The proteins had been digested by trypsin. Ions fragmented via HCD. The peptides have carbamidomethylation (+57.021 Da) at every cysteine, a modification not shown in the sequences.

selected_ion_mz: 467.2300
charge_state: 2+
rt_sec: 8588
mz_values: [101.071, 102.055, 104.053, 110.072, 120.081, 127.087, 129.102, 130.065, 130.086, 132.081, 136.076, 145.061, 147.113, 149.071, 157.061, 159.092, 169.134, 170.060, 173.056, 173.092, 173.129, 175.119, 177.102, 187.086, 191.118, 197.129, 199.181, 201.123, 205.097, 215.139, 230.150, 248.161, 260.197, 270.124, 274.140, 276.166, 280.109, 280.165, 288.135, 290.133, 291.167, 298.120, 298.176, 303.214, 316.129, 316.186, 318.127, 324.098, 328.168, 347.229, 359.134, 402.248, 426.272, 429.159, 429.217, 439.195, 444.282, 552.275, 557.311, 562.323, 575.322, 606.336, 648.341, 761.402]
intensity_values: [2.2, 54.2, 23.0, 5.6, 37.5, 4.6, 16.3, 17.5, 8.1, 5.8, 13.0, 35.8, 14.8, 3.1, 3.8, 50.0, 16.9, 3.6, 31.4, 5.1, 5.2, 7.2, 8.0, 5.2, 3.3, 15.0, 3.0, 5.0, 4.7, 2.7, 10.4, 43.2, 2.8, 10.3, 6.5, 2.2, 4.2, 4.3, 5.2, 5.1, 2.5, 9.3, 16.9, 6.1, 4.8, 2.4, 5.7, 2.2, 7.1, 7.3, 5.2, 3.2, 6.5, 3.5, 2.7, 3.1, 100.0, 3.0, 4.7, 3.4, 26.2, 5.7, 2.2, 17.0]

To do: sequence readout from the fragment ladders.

The precursor ion (m/z 467.2300, charge 2+) has a neutral mass of 932.445 Da.

Reading from the C-terminal end, the y series starts at water plus a proton (19.018):
y1 147.113: +128.095 = K
y2 248.161: +101.048 = T
y3 347.229: +99.068 = V
y4 444.282: +97.053 = P
y5 575.322: +131.040 = M
y6 761.402: +186.080 = W
Beyond the last y ion, up to the whole peptide (MH+): 172.05 = perhaps D + G (order unknown)

b series, read from the N-terminus, starting from a proton (1.007):
b? 173.056: +172.049 = perhaps D + G (order unknown)
b? 359.134: +186.078 = W

Result: <gap 172.049>WMPVTK, incomplete where a mass is shown.

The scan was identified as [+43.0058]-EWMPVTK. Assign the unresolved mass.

- [+43.0058]-E: calculated 172.048, observed 172.049
Calculated mass 932.443 Da; observed 932.445 Da.

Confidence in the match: 99%
Ions assigned:
y1: 147.113
y2: 248.161
y3: 347.229
y4: 444.282
y5: 575.322
y6: 761.402
b1: 173.056
b2: 359.134
y1-H2O: 129.102
y1-NH3: 130.086
y2-H2O: 230.150
y4-H2O: 426.272
y5-H2O: 557.311
a1: 145.061
internal-PV-CO: 169.134
internal-VT-CO: 173.129
internal-PV: 197.129
internal-VT: 201.123
internal-PVT-H2O: 280.165
internal-WM-CO: 290.133
internal-PVT: 298.176
internal-WM: 318.127
internal-MPV: 328.168
internal-MPVT: 429.217
immonium E: 102.055
immonium M: 104.053
immonium W: 159.092